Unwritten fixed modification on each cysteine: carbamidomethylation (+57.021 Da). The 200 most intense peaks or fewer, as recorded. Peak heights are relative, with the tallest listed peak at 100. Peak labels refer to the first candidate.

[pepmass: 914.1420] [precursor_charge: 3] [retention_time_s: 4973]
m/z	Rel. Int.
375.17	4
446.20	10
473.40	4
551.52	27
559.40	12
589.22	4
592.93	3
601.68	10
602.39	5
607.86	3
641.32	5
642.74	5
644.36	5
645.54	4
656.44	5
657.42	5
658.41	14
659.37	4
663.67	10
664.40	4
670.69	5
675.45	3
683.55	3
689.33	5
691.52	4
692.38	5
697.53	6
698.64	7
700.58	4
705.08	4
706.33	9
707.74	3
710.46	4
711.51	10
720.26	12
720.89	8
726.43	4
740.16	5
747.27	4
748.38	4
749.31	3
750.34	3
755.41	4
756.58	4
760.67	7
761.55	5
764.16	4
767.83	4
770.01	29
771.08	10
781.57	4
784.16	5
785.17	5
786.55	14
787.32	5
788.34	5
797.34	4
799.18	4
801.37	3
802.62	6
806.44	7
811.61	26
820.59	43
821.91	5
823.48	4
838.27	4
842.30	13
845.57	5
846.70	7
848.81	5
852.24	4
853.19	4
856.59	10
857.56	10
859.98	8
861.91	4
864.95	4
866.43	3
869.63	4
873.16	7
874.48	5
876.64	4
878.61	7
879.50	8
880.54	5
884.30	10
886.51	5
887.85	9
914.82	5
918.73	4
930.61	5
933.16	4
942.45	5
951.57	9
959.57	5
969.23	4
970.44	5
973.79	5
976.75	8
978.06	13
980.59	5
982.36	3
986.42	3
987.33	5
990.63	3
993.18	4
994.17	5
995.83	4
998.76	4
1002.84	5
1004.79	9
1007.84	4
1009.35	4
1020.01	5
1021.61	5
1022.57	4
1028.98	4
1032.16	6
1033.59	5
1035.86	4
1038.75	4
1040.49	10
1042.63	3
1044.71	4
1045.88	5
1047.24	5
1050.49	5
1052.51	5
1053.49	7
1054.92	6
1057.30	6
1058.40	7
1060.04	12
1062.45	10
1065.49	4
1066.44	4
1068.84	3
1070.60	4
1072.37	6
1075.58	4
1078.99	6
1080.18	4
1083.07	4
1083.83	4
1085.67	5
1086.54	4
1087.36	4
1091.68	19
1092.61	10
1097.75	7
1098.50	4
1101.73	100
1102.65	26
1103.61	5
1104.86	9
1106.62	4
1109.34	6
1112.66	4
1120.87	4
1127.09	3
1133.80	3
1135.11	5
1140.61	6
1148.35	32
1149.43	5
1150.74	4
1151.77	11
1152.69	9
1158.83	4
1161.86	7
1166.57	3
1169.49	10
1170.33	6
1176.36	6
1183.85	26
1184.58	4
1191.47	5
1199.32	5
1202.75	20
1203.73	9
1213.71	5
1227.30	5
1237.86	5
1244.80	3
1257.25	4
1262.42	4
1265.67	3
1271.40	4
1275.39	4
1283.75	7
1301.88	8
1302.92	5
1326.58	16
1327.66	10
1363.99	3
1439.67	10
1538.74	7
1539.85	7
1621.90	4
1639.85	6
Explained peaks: 559.40 (y5) | 658.41 (y6 +V) | 786.55 (y7 +Q) | 857.56 (y8 +A) | 1101.73 (y10 +PF) | 551.52 (y10++) | 1202.75 (y11 +T) | 1301.88 (y12 +V) | 1169.49 (y22++) | 1098.50 (b11) | 1326.58 (b13 +DL) | 663.67 (b13++) | 1439.67 (b14 +I) | 720.26 (b14++) | 1538.74 (b15 +V) | 770.01 (b15++) | 1639.85 (b16 +T) | 820.59 (b16++) | 978.06 (b19++ +PFA) | 1091.68 (b21++ +QV) | 1148.35 (b22++ +L) | 1183.85 (b23++ +A) | 711.51 (b14-H2O++) | 811.61 (b16-H2O++) | 446.20 (y4 or a5) | 1102.65 (y10 13C) | 1203.73 (y11 13C) | 1302.92 (y12 13C) | 1327.66 (b13 13C) | 1539.85 (b15 13C)
Peptide: N[Deamidated]SSIASDIHGDDLIVTPFAQVLASLR, 0.75
Precursor neutral mass: 2739.404 Da

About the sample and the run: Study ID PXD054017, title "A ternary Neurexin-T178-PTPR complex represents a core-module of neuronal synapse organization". The study covers Mus musculus and Rattus norvegicus. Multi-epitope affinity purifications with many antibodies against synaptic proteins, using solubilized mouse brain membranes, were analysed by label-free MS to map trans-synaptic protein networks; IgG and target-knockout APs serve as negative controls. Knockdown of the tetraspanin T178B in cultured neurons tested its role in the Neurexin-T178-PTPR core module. Conditions of this sample: material: brain membrane fraction; treatment: affinity purification with anti-GBRG2; method: Orbitrap Elite, CID top10. Protein digestion was performed with trypsin. Fragments were measured at unit resolution, so match them within 0.5 m/z.